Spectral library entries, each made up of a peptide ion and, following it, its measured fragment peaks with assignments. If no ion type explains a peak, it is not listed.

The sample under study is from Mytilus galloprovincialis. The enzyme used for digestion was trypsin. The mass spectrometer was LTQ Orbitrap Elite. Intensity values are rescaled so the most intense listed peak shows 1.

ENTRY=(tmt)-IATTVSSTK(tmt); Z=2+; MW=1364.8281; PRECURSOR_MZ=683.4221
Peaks
230.170 | 1.00 [tag ion],
315.260 | 0.23 [a1],
343.254 | 0.22 [b1],
376.275 | 0.13 [y1],
386.297 | 0.04 [a2],
414.292 | 0.20 [b2],
477.323 | 0.06 [y2],
487.344 | 0.03 [a3],
515.340 | 0.10 [b3],
564.357 | 0.10 [y3],
588.393 | 0.05 [a4],
598.376 | 0.05 [b4-H2O],
616.387 | 0.18 [b4],
651.388 | 0.18 [y4],
687.457 | 0.02 [a5],
697.443 | 0.02 [b5-H2O],
715.456 | 0.11 [b5],
750.457 | 0.09 [y5],
784.471 | 0.03 [b6-H2O],
802.486 | 0.06 [b6],
851.502 | 0.07 [y6],
889.517 | 0.05 [b7],
952.545 | 0.08 [y7],
1023.588 | 0.17 [y8],
1365.840 | 0.18 [precursor]
END
Match probability: 90%

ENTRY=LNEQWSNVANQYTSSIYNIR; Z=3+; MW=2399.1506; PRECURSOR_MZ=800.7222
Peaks
101.071 | 0.10 [immonium Q],
102.055 | 0.16 [immonium E],
136.076 | 1.00 [immonium Y],
158.092 | 0.09 [y1-NH3],
175.119 | 0.58 [y1],
200.139 | 0.11 [a2],
211.107 | 0.08 [b2-NH3],
228.134 | 0.27 [b2],
271.176 | 0.11 [y2-NH3],
288.202 | 0.08 [y2],
301.150 | 0.13 [internal-SNV],
340.150 | 0.07 [b3-NH3],
357.176 | 0.15 [b3],
372.151 | 0.11 [internal-NEQ],
385.219 | 0.11 [y3-NH3],
391.197 | 0.07 [internal-IYN],
402.245 | 0.08 [y3],
485.233 | 0.11 [b4],
565.307 | 0.31 [y4],
678.394 | 0.12 [y5],
765.424 | 0.19 [y6],
852.458 | 0.53 [y7],
953.502 | 0.53 [y8],
1098.554 | 0.06 [y9-H2O],
1116.565 | 0.35 [y9],
1358.661 | 0.10 [y11]
END
Match probability: 99%

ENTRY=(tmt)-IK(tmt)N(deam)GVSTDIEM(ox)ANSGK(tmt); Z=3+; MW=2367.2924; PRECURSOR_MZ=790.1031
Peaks
230.170 | 0.42 [tag ion],
304.114 | 0.02 [internal-STD],
315.259 | 0.05 [a1],
343.254 | 0.04 [b1],
350.760 | 0.02 [b2++],
376.275 | 0.13 [y1],
433.296 | 0.16 [y2],
436.784 | 0.02 [b4++],
520.328 | 0.19 [y3],
529.831 | 0.02 [b6++],
580.360 | 0.02 [b7++],
616.362 | 0.01 [y4-H2O],
617.345 | 0.04 [y4-NH3],
634.370 | 0.23 [y4],
688.384 | 0.02 [y5-NH3],
700.511 | 0.04 [b2],
705.408 | 0.22 [y5],
788.444 | 0.14 [y6-CH4SO],
815.538 | 0.61 [b3],
852.447 | 0.03 [y6],
872.560 | 0.04 [b4],
917.485 | 0.10 [y7-CH4SO],
971.628 | 0.07 [b5],
1030.570 | 0.03 [y8-CH4SO],
1274.727 | 1.00 [b8],
1359.820 | 0.04 [a9],
1387.818 | 0.08 [b9],
1516.845 | 0.17 [b10]
END
Match probability: 99%